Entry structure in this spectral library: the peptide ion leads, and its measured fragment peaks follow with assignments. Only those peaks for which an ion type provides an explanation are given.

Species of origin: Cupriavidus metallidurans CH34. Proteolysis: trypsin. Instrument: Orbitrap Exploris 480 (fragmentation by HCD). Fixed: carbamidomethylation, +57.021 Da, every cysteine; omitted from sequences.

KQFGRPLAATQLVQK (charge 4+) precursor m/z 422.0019
#1 222.12 -> I=14 [b4-H2O^2+]
#2 228.13 -> I=40 [int VQ]
#3 239.15 -> I=35 [b2-H2O]
#4 240.13 -> I=48 [b2-NH3]
#5 257.16 -> I=53 [b2]
#6 258.14 -> I=100 [y2-NH3]
#7 275.17 -> I=54 [y2]
#8 341.22 -> I=16 [int QLV]
#9 357.21 -> I=23 [y3-NH3]
#10 374.24 -> I=75 [y3]
#11 414.25 -> I=35 [b7^2+]
#12 441.26 -> I=17 [b8-NH3^2+]
#13 449.77 -> I=84 [b8^2+]
#14 485.29 -> I=53 [b9^2+]
#15 487.32 -> I=52 [y4]
#16 526.80 -> I=51 [b10-H2O^2+]
#17 535.81 -> I=42 [b10^2+]
#18 598.35 -> I=44 [y5-NH3]
#19 615.38 -> I=21 [y5]
Estimated confidence: very high